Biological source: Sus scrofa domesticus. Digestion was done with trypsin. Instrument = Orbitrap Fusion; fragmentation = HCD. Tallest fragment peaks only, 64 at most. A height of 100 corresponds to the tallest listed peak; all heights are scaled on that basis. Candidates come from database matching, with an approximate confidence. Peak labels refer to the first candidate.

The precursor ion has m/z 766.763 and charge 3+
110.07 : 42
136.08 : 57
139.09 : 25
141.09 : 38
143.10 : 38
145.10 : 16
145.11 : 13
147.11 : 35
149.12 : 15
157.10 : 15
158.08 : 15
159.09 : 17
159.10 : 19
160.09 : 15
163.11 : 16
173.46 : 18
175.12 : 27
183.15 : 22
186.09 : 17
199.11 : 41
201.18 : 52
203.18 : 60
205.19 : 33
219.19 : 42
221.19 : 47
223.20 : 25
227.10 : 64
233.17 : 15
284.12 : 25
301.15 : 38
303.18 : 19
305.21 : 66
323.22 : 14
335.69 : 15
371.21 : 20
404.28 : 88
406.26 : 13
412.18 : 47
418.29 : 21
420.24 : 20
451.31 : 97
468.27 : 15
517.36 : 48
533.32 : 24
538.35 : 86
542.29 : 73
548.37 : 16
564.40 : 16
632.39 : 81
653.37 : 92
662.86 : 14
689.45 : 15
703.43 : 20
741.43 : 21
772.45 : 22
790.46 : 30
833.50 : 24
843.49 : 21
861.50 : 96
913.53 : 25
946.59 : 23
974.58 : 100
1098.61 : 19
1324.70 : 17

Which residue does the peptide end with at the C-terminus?
Lysine, K.

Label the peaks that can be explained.
974.58: b7 | 451.31: y1 | 861.50: b6 | 653.37: y3 | 404.28: b1 | 538.35: y2 | 632.39: b3 | 517.36: b2 | 412.18: internal PEGQ | 790.46: b5 | 913.53: y5 | 284.12: internal PEG | 833.50: a6 | 946.59: a7 | 772.45: b5-H2O | 843.49: b6-H2O | 703.43: b4 | 1098.61: y7 | 1324.70: y9

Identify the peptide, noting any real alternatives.
(itraq8)-VLN(deam)ASAIPEGQFIDSK(itraq8) - 99%

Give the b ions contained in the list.
b1, b2, b3, b4, b5, b6 and b7.

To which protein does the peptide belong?
Myosin-4 (MYH4, Q9TV62), residues 726 to 741 (not unique: other genes encoding it, 7).

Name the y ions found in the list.
y1, y2, y3, y5, y7 and y9.

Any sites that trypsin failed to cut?
No missed sites.